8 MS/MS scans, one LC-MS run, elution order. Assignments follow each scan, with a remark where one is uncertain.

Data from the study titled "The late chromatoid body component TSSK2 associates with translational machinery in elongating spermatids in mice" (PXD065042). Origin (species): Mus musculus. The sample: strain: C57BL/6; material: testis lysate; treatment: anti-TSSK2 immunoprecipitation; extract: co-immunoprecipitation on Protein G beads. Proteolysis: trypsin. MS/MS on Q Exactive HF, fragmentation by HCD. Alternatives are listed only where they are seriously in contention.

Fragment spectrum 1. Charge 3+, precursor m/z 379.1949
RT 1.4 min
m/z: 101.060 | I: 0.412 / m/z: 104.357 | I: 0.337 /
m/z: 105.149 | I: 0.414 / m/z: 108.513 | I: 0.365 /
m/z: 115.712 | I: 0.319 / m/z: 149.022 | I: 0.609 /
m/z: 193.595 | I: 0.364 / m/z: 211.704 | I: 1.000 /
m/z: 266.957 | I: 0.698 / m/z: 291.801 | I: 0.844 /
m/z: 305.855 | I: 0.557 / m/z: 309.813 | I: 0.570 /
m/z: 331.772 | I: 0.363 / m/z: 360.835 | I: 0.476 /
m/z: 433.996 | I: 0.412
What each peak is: 193.595 b3++
Likeliest peptide: KPC[Carbamidomethyl]VSTC[Carbamidomethyl]KR (60%)
Observed mass: 1134.563 Da

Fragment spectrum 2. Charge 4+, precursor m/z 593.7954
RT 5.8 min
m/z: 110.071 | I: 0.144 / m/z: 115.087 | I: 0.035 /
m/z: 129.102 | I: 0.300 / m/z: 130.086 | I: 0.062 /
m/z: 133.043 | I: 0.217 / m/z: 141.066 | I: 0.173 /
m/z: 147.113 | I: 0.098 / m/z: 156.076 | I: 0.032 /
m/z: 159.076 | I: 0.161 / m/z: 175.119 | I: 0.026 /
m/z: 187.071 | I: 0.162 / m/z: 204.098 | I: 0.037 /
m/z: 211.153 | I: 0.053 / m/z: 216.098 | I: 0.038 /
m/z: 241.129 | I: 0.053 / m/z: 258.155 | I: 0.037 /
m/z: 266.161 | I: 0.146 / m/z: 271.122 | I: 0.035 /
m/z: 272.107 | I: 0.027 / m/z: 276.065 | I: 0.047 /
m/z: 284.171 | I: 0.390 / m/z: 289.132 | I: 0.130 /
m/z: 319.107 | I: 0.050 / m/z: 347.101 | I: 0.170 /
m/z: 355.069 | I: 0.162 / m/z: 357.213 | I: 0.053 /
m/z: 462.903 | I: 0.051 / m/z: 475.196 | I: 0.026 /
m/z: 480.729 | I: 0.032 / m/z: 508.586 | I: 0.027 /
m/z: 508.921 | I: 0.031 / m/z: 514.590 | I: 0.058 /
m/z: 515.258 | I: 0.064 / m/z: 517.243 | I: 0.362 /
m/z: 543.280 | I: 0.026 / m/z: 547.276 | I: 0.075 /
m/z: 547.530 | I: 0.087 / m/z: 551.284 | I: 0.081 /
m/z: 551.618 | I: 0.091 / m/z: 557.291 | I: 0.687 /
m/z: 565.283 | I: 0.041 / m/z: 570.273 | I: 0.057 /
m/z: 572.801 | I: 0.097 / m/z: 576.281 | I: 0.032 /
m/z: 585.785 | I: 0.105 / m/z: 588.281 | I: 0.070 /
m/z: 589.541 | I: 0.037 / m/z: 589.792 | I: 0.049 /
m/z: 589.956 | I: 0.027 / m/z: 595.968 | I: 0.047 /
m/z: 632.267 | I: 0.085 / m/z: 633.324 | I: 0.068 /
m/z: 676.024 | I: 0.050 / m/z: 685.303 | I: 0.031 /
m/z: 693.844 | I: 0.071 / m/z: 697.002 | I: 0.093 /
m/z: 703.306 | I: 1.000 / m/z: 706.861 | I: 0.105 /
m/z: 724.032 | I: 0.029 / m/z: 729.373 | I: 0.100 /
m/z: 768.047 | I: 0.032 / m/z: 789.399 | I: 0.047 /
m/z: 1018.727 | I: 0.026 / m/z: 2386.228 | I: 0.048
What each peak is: 147.113 y1, 284.171 y2, 706.861 y12++, 557.291 y14+++, 633.324 y16+++, 676.024 y17+++, 729.373 y18+++, 547.276 y18++++, 187.071 b2, 347.101 b3, 475.196 b4, 588.281 b5, 703.306 b6, 480.729 b8++, 697.002 b18+++, 129.102 y1-H2O, 130.086 y1-NH3, 266.161 y2-H2O, 570.273 b5-H2O, 685.303 b6-H2O, 159.076 a2, 319.107 a3, 589.541 precursor-NH3++++, 258.155 int. TR, 276.065 int. DC[Carbamidomethyl], 289.132 int. C[Carbamidomethyl]K, 357.213 int. KLD, 517.243 int. DC[Carbamidomethyl]KL, 110.071 imm(H), 133.043 imm(C(cam)), 547.530 y18++++ isotope, 589.792 precursor-NH3++++ isotope
Likeliest peptide: ADC[Carbamidomethyl]KLDTRPGSRPEHRPDHK (90%)
Formula: C97H158N36O32S | Share of listed intensity explained: 74% | Observed mass: 2371.152 Da

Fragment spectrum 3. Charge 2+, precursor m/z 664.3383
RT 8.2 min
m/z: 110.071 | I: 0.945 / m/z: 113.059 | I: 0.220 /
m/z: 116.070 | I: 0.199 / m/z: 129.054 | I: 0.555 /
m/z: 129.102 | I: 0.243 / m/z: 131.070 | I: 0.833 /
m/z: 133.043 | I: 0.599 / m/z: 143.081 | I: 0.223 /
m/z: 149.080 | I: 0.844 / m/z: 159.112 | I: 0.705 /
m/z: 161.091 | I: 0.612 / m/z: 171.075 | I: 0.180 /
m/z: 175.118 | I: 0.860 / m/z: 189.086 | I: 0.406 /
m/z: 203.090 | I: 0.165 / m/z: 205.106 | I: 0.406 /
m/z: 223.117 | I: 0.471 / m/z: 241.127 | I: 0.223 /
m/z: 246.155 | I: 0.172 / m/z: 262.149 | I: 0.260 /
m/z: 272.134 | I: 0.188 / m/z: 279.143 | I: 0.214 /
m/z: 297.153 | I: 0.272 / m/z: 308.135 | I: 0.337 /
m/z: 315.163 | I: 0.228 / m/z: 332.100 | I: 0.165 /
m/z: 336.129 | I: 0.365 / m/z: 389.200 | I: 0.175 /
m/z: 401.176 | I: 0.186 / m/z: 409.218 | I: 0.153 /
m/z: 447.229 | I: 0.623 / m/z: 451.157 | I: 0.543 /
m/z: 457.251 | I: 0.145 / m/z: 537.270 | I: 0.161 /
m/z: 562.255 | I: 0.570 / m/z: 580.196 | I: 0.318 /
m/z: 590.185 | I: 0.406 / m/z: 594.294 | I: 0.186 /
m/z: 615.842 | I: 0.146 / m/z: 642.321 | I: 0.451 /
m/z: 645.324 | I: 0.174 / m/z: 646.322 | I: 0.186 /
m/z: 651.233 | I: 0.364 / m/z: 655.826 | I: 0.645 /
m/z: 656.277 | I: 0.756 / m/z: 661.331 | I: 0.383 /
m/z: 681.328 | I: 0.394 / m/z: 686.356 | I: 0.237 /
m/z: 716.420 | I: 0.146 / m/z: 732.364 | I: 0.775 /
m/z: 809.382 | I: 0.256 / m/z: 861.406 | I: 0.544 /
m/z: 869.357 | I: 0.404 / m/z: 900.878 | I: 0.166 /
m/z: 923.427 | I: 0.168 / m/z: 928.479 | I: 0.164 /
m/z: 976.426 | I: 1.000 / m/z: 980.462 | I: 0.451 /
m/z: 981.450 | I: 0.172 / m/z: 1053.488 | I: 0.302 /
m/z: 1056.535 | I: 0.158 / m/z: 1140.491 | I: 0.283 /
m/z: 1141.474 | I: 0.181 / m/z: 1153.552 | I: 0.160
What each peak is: 175.118 y1, 686.356 y6, 1056.535 y9, 272.134 b2, 401.176 b3, 642.321 b5, 1153.552 b10, 655.826 precursor-NH3++
Likeliest peptide: RDEQLPGQTQR (90%)
Formula: C53H90N20O20 | Share of listed intensity explained: 12% | Observed mass: 1326.662 Da

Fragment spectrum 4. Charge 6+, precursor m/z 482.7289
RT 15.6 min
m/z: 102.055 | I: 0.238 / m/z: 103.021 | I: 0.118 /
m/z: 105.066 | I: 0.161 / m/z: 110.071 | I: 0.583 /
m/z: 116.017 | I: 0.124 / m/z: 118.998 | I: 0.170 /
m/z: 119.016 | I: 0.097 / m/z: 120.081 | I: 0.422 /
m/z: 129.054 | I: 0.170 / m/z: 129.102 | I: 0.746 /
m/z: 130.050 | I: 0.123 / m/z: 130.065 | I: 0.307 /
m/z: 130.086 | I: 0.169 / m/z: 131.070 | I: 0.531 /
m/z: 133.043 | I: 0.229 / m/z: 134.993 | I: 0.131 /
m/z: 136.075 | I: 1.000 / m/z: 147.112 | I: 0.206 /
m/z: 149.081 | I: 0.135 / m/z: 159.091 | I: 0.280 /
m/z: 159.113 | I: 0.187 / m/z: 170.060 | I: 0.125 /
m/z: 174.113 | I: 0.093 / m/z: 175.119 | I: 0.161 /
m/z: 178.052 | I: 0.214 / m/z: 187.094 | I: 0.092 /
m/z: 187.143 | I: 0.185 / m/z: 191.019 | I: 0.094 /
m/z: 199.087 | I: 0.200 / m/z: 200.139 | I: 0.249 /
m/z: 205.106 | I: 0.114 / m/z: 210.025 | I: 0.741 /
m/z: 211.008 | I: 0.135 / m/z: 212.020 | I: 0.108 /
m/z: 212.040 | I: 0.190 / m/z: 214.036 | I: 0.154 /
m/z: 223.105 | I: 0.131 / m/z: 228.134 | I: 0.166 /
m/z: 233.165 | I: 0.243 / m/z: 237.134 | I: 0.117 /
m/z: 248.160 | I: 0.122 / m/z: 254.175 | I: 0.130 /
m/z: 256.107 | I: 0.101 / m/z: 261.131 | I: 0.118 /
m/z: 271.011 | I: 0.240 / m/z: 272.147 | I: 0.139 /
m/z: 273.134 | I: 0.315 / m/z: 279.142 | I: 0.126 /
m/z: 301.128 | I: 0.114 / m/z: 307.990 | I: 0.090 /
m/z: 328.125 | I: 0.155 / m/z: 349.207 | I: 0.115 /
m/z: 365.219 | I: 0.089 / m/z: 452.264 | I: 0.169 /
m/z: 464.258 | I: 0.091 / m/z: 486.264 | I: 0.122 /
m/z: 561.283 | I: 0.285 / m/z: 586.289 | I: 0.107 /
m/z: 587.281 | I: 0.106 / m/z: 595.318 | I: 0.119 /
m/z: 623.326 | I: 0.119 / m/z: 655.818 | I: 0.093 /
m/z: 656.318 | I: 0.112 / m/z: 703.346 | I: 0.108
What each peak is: 147.112 y1, 248.160 y2, 349.207 y3, 486.264 y4, 623.326 y5, 655.818 y11++, 301.128 b2, 129.102 y1-H2O, 130.086 y1-NH3, 273.134 a2, 102.055 imm(E), 110.071 imm(H), 133.043 imm(C(cam)), 136.075 imm(Y), 159.091 imm(W), 656.318 y11++ isotope
Likeliest peptide: NWVERNSYSC[Carbamidomethyl]SVVHEGLHNHHTTK (90%)
Formula: C123H183N41O39S | Share of listed intensity explained: 35% | Observed mass: 2890.330 Da

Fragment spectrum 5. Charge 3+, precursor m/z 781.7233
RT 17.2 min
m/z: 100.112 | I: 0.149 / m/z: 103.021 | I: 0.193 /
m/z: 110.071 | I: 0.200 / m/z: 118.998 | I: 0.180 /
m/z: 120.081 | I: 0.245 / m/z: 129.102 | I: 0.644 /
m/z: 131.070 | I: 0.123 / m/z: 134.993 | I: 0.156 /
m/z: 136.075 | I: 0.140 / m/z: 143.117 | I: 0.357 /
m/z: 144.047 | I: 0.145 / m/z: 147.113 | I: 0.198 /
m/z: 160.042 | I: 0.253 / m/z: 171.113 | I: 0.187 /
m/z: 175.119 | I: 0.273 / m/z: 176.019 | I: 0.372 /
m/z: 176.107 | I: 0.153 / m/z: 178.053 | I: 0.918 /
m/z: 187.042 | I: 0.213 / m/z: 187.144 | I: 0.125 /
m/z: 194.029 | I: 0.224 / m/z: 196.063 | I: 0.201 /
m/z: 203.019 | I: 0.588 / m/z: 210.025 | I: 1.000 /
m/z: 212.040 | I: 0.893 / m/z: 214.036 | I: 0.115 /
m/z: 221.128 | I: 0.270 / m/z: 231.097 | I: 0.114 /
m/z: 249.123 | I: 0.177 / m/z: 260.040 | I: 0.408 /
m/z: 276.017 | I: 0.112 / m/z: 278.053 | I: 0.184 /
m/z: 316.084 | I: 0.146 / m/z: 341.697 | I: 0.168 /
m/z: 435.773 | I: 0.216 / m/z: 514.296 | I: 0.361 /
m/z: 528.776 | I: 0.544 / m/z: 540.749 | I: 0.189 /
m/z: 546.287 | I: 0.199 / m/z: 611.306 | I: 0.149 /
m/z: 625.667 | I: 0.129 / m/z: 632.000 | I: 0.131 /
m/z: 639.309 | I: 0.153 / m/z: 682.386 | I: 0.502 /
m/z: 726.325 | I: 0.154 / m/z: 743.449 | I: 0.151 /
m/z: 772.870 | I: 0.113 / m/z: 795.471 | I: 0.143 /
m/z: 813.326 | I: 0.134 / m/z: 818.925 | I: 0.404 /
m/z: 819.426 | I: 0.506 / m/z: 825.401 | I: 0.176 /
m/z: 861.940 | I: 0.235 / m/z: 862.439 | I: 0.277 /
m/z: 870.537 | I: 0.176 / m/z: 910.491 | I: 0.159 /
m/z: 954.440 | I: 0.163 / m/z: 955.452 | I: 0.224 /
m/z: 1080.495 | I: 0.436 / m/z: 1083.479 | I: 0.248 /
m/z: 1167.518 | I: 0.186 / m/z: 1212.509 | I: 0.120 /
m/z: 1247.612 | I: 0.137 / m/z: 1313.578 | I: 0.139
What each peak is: 175.119 y1, 813.326 y7, 1080.495 y10, 540.749 y10++, 1167.518 y11, 639.309 b6, 110.071 imm(H), 136.075 imm(Y)
Likeliest peptide: STLHEAPKAQLSPGLYDDSSAR (60%)
Observed mass: 2342.148 Da

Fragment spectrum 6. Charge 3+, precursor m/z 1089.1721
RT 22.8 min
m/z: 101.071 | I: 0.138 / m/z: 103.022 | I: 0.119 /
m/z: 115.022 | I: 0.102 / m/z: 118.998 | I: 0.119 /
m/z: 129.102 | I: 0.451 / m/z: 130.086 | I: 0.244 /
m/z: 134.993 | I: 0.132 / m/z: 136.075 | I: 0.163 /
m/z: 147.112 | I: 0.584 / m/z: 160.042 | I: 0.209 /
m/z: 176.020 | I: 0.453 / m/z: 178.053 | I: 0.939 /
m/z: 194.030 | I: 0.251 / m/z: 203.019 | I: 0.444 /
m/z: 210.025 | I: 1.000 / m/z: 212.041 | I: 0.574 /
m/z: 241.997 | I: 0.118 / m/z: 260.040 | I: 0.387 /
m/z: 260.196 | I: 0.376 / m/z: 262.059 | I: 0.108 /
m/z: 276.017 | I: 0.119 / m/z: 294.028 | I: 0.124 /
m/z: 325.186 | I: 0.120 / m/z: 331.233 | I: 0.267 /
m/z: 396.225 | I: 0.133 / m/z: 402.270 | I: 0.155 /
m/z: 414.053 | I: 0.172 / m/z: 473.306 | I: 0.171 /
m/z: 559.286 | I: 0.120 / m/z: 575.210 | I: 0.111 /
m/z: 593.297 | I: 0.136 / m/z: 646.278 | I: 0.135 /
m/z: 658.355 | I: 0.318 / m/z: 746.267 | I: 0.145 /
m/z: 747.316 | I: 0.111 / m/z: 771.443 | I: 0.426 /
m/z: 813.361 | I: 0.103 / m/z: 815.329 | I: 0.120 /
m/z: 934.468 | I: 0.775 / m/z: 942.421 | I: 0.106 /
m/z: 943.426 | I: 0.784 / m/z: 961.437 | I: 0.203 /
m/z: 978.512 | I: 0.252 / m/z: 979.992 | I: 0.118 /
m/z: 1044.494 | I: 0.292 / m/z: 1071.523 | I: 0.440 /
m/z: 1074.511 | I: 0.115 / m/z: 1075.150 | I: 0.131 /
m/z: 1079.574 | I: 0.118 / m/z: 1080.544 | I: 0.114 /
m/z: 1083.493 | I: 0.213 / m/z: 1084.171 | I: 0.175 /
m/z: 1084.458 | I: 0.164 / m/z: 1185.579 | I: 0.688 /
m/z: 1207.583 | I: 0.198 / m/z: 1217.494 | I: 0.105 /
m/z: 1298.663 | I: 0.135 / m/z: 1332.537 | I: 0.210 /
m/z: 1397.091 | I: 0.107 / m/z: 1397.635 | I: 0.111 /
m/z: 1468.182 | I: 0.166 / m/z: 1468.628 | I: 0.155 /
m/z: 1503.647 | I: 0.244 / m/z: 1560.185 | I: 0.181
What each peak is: 147.112 y1, 260.196 y2, 331.233 y3, 402.270 y4, 473.306 y5, 646.278 b6, 747.316 b7, 1044.494 b10, 1397.091 b24++, 1503.647 b27++, 1560.185 b28++, 129.102 y1-H2O, 130.086 y1-NH3, 1083.493 precursor-NH3+++, 101.071 imm(Q)
Likeliest peptide: SSGREETPVTPFEESTEEEREQEEAAALK (90%)
Formula: C135H213N37O57 | Share of listed intensity explained: 23% | Observed mass: 3264.494 Da

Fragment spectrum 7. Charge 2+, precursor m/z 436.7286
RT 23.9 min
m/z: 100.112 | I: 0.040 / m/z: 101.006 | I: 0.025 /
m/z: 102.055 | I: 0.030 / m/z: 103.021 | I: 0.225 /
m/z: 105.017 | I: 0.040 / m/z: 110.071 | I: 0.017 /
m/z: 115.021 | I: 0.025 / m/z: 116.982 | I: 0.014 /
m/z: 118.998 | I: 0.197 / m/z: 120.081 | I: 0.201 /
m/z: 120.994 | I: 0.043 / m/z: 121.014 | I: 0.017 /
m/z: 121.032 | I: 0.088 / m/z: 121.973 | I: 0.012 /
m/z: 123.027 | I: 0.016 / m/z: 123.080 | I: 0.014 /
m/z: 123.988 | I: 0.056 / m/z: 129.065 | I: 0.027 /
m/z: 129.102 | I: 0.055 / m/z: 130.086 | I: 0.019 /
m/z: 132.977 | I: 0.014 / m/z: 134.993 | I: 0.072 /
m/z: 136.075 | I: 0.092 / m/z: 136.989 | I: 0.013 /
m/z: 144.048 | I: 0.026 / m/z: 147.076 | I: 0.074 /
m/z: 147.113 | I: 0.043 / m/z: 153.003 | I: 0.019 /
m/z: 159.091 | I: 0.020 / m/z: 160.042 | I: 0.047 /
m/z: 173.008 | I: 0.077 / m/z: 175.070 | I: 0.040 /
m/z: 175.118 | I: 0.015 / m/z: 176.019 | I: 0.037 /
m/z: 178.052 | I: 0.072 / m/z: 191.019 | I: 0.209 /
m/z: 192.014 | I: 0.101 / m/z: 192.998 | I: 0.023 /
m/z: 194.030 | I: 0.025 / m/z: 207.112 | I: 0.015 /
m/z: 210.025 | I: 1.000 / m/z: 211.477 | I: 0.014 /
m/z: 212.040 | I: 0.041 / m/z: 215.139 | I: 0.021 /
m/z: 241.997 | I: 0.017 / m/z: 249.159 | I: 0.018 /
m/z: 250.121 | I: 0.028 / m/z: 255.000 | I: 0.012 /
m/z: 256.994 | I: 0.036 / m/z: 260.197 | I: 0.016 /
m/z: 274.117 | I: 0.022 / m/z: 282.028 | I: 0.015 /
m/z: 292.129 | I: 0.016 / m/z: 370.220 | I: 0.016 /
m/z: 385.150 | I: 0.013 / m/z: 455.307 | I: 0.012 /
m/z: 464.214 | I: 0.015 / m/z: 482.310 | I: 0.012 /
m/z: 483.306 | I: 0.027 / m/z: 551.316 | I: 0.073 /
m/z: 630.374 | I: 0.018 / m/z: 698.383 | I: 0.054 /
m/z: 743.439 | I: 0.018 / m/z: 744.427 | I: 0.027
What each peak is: 147.113 y1, 260.197 y2, 551.316 y5, 698.383 y6, 175.070 b2, 129.102 y1-H2O, 130.086 y1-NH3, 147.076 a2, 120.081 imm(F)
Likeliest peptide: SSFGSFLK (90%)
Formula: C41H61N9O12 | Share of listed intensity explained: 15% | Observed mass: 871.443 Da

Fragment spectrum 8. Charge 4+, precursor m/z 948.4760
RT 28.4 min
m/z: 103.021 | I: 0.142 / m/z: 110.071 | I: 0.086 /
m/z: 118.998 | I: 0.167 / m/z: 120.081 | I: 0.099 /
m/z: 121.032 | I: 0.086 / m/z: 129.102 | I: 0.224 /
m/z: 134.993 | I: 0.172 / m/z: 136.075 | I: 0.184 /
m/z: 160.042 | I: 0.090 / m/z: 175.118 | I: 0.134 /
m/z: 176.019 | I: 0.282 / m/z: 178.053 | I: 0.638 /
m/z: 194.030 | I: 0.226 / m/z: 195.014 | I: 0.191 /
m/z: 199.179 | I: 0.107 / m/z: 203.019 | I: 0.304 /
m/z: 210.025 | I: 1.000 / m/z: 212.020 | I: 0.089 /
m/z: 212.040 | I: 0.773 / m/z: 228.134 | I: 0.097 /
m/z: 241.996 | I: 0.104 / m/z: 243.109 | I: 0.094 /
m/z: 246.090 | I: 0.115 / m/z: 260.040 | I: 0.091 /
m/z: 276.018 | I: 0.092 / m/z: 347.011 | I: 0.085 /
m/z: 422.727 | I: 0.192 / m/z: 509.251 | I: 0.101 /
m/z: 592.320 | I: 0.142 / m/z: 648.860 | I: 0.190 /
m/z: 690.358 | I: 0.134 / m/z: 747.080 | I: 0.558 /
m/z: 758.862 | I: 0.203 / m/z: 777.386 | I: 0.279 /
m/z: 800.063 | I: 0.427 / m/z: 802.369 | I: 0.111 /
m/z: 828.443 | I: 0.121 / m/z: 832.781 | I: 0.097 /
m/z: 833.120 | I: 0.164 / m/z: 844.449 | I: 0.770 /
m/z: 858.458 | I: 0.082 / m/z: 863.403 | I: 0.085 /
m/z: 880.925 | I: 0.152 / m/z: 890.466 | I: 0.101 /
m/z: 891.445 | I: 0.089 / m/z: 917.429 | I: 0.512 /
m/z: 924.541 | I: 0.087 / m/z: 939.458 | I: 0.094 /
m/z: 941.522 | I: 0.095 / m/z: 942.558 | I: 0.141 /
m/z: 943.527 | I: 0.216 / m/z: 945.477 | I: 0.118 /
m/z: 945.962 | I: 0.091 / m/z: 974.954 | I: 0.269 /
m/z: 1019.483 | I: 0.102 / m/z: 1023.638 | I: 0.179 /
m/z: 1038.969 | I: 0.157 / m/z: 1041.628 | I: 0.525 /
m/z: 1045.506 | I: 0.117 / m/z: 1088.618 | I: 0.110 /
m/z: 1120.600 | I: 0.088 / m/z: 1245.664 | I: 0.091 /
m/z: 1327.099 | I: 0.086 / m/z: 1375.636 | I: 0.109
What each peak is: 175.118 y1, 758.862 y14++, 880.925 y16++, 974.954 y18++, 1038.969 y19++, 1327.099 y24++, 1375.636 y25++, 917.429 y25+++, 942.558 b9, 1041.628 b10, 924.541 b9-H2O, 136.075 imm(Y)
Likeliest peptide: KLSTIQLGTVPPSTYQQGMMLPGMDREGTEQAAVR (60%)
Observed mass: 3789.875 Da